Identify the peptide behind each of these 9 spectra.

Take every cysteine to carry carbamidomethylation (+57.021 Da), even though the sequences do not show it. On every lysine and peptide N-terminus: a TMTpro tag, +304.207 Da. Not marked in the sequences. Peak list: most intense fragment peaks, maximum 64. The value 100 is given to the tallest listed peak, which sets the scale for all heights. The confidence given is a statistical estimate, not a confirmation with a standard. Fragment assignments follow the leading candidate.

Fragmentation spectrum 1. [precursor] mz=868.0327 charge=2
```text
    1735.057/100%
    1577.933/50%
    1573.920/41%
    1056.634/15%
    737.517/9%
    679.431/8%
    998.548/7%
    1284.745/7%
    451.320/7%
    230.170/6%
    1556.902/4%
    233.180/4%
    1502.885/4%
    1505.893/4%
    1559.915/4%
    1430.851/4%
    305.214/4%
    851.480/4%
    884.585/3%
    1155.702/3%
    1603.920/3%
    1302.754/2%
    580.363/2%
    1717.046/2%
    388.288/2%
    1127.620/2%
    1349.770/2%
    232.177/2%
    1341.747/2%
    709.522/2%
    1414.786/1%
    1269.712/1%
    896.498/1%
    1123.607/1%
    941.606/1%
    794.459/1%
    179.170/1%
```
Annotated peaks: 451.320: y1 | 580.363: y2 | 679.431: y3 | 794.459: y4 | 851.480: y5 | 998.548: y6 | 737.517: b1 | 884.585: b2 | 941.606: b3 | 1056.634: b4 | 1155.702: b5 | 1284.745: b6 | 709.522: a1 | 1735.057: p | 305.214: tag ion
Proposed peptide: KFGDVEK (confidence 0.99)
Residues the ladder does not order: none

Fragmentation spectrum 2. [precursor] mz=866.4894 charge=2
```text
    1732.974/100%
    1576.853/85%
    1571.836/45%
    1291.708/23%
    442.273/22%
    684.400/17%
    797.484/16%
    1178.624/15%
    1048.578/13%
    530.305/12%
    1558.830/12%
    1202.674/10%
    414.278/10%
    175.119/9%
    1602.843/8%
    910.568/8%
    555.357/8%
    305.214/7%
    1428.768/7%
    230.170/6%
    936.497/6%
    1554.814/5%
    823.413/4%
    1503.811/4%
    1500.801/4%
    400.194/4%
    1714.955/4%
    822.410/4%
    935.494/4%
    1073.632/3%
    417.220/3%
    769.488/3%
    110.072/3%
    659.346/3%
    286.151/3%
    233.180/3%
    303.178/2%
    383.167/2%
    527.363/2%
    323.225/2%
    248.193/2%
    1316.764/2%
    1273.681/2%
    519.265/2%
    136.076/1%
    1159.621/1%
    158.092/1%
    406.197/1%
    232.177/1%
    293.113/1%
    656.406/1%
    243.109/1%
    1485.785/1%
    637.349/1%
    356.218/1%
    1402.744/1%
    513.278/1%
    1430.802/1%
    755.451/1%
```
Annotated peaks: 175.119: y1 | 303.178: y2 | 417.220: y3 | 530.305: y4 | 659.346: y5 | 822.410: y6 | 935.494: y7 | 1048.578: y8 | 442.273: b1 | 555.357: b2 | 684.400: b3 | 797.484: b4 | 910.568: b5 | 1073.632: b6 | 1202.674: b7 | 158.092: y1-NH3 | 286.151: y2-NH3 | 400.194: y3-NH3 | 513.278: y4-NH3 | 1273.681: y10-NH3 | 637.349: y10-NH3²⁺ | 414.278: a1 | 527.363: a2 | 656.406: a3 | 769.488: a4 | 356.218: LEI internal | 406.197: IYE internal | 110.072: H immonium | 136.076: Y immonium | 305.214: tag ion
Proposed peptide: HLEIIYEINQR (confidence 0.99)
Residues the ladder does not order: none

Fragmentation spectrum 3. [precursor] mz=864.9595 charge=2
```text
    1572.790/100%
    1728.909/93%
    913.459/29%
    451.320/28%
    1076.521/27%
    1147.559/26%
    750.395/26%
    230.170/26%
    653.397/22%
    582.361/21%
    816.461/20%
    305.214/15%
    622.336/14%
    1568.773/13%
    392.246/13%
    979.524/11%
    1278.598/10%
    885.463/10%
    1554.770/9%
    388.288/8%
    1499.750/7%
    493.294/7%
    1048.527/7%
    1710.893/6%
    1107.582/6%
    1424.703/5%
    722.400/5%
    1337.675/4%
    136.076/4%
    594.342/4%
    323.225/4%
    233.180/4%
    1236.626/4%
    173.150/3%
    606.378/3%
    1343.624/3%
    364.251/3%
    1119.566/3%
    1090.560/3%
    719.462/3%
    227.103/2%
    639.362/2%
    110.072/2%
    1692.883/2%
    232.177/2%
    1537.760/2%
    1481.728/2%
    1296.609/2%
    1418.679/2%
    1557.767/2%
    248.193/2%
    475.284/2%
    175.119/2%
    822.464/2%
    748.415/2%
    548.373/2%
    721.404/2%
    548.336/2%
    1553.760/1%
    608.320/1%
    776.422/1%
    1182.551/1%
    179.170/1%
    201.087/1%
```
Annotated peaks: 451.320: y1 | 582.361: y2 | 653.397: y3 | 816.461: y4 | 979.524: y5 | 1107.582: y6 | 1236.626: y7 | 1337.675: y8 | 392.246: b1 | 493.294: b2 | 622.336: b3 | 750.395: b4 | 913.459: b5 | 1076.521: b6 | 1147.559: b7 | 1278.598: b8 | 1090.560: y6-NH3 | 475.284: b2-H2O | 364.251: a1 | 594.342: a3 | 722.400: a4 | 885.463: a5 | 1048.527: a6 | 1119.566: a7 | 1728.909: p | 136.076: Y immonium | 305.214: tag ion
Proposed peptide: STEQYYAMK (confidence 0.99)
Residues the ladder does not order: none

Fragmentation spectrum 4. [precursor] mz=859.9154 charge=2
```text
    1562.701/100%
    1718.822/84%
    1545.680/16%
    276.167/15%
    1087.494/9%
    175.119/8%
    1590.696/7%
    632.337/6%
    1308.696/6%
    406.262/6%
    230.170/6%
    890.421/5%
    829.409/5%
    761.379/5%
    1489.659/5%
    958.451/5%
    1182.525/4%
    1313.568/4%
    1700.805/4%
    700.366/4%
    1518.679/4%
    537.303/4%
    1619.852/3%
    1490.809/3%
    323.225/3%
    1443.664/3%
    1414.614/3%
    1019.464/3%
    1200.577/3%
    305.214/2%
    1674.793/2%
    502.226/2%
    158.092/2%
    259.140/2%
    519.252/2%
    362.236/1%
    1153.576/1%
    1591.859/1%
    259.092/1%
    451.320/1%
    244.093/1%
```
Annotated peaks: 175.119: y1 | 276.167: y2 | 519.252: y4 | 632.337: y5 | 761.379: y6 | 890.421: y7 | 1019.464: y8 | 1182.525: y9 | 1313.568: y10 | 406.262: b1 | 537.303: b2 | 700.366: b3 | 829.409: b4 | 958.451: b5 | 1087.494: b6 | 1200.577: b7 | 1443.664: b9 | 158.092: y1-NH3 | 259.140: y2-NH3 | 502.226: y4-NH3 | 1718.822: p | 305.214: tag ion
Proposed peptide: TMYEEEINETR (confidence 0.99)
Residues the ladder does not order: N8-E9

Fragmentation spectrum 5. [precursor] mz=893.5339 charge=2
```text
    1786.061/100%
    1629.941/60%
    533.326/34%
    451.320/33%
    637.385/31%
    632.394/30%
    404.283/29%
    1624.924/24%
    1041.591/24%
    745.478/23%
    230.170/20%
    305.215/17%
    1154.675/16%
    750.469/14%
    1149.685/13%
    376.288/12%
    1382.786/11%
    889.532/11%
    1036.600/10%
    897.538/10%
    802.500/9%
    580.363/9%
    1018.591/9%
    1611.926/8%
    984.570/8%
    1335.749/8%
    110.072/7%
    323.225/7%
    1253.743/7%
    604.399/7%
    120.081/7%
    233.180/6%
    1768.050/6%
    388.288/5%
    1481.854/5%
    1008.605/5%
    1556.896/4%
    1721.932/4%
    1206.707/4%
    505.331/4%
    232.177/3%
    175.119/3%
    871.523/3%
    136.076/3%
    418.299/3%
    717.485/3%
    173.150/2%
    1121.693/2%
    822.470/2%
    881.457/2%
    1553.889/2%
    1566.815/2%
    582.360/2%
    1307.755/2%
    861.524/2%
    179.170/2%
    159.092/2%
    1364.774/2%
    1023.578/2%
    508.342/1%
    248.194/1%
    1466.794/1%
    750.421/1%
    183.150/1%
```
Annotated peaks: 451.320: y1 | 750.469: y4 | 1154.675: y7 | 1253.743: y8 | 418.299: b1 | 533.326: b2 | 632.394: b3 | 1036.600: b6 | 1335.749: b9 | 1008.605: y6-H2O | 1018.591: b6-H2O | 505.331: a2 | 604.399: a3 | 1307.755: a9 | 1786.061: p | 136.076: Y immonium | 305.215: tag ion
Proposed peptide: LDVQYLADIK (confidence 0.95)
Residues the ladder does not order: Q4-L6, A7-I9

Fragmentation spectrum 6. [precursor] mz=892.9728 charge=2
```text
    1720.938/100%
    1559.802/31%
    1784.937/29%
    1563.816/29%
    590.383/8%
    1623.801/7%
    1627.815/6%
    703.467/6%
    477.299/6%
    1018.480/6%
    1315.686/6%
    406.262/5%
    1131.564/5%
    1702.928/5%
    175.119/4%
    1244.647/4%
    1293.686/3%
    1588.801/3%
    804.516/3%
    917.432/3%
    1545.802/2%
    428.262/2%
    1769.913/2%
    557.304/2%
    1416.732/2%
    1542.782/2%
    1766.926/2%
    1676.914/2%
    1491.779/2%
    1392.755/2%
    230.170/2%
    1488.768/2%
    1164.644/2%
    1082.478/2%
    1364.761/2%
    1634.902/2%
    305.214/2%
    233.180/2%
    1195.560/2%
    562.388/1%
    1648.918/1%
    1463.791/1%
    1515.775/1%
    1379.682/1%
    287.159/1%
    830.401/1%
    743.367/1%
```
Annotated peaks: 175.119: y1 | 1082.478: y10 | 1195.560: y11 | 1379.682: y13 | 406.262: b1 | 477.299: b2 | 590.383: b3 | 703.467: b4 | 804.516: b5 | 1164.644: b9 | 1293.686: b10 | 1392.755: b11 | 1463.791: b12 | 428.262: y4-CH4SO | 557.304: y5-CH4SO | 743.367: y7-CH4SO | 830.401: y8-CH4SO | 917.432: y9-CH4SO | 1018.480: y10-CH4SO | 1131.564: y11-CH4SO | 1244.647: y12-CH4SO | 1315.686: y13-CH4SO | 562.388: a3 | 1364.761: a11 | 1784.937: p | 305.214: tag ion
Proposed peptide: TALLTSSGEEVAM(ox)R (confidence 0.90)
Residues the ladder does not order: S6-E9

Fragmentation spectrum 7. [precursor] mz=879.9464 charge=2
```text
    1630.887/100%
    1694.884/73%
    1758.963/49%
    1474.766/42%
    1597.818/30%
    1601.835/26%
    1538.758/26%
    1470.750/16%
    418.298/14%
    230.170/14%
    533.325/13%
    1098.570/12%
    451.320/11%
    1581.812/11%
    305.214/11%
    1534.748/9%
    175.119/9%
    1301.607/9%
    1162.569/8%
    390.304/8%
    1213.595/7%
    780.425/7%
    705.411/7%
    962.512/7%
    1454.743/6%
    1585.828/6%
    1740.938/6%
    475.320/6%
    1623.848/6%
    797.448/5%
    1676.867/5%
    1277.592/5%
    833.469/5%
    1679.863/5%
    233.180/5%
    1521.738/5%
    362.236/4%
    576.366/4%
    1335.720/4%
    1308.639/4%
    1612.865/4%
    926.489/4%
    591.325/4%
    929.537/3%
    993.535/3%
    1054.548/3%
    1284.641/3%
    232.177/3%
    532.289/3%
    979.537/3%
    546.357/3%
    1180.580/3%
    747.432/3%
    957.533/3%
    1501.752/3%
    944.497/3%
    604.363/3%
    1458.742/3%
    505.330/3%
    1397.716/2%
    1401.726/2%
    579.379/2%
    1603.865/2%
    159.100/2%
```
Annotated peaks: 175.119: y1 | 591.325: y5 | 418.298: b1 | 533.325: b2 | 604.363: b3 | 944.497: y9-CH4SO | 1162.569: y11-CH4SO | 1277.592: y12-CH4SO | 957.533: b7-CH4SO | 390.304: a1 | 505.330: a2 | 576.366: a3 | 305.214: tag ion
Proposed peptide: IDAM(ox)NGVM(ox)GPYVR (confidence 0.90)
Residues the ladder does not order: M4-M8, G9-V12

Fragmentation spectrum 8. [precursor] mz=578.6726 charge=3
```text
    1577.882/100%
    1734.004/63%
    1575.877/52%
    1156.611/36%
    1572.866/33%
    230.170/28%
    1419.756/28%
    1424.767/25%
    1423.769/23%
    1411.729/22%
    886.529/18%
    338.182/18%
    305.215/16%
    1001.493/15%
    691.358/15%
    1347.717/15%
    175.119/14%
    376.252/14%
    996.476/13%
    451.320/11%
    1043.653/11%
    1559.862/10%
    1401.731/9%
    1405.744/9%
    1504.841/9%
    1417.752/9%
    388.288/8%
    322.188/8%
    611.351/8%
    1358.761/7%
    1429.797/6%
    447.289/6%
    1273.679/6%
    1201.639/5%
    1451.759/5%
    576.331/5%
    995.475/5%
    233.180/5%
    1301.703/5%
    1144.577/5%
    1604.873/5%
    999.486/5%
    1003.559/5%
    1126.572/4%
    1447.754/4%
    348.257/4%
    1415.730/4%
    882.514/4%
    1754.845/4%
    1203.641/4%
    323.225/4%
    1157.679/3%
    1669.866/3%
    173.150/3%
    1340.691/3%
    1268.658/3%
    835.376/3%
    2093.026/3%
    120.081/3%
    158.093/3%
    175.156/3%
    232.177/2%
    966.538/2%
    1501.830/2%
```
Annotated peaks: 451.320: y1 | 611.351: y2 | 1043.653: y3 | 1358.761: y6 | 376.252: b1 | 447.289: b2 | 576.331: b3 | 691.358: b4 | 348.257: a1 | 1734.004: p | 305.215: tag ion
Proposed peptide: AAEDKCK (confidence 0.90)
Residues the ladder does not order: none

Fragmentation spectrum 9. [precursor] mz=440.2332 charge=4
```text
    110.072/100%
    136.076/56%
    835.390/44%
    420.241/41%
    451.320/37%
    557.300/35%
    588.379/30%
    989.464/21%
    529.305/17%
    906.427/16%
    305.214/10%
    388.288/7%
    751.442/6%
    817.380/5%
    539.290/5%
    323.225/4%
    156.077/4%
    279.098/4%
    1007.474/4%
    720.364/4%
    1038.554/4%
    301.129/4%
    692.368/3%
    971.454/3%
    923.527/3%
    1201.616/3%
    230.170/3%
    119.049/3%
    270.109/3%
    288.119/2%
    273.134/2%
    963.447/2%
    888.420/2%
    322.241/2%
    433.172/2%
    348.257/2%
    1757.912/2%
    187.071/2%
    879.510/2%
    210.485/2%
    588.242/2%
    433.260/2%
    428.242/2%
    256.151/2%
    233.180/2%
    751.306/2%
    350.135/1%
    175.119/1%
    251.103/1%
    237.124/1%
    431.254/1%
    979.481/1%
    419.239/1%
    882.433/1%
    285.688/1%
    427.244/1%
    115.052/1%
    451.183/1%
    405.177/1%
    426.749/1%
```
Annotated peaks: 451.320: y1 | 588.379: y2 | 751.442: y3 | 426.749: y4²⁺ | 923.527: y5 | 1038.554: y6 | 1201.616: y7 | 420.241: b1 | 557.300: b2 | 720.364: b3 | 835.390: b4 | 906.427: b5 | 1007.474: b6 | 539.290: b2-H2O | 817.380: b4-H2O | 888.420: b5-H2O | 989.464: b6-H2O | 529.305: a2 | 692.368: a3 | 979.481: a6 | 1757.912: p | 187.071: DA internal | 251.103: YD-CO internal | 270.109: DAT-H2O internal | 273.134: HY-CO internal | 279.098: YD internal | 288.119: DAT internal | 301.129: HY internal | 350.135: YDA internal | 451.183: YDAT internal | 110.072: H immonium | 136.076: Y immonium | 305.214: tag ion
Proposed peptide: DHYDATYHK (confidence 0.99)
Residues the ladder does not order: none

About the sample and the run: The sample was sourced from Python bivittatus. The proteins underwent trypsin digestion. Instrument = Q Exactive HF-X. Where isotope peaks gave a fragment's charge, it was converted to its singly charged m/z.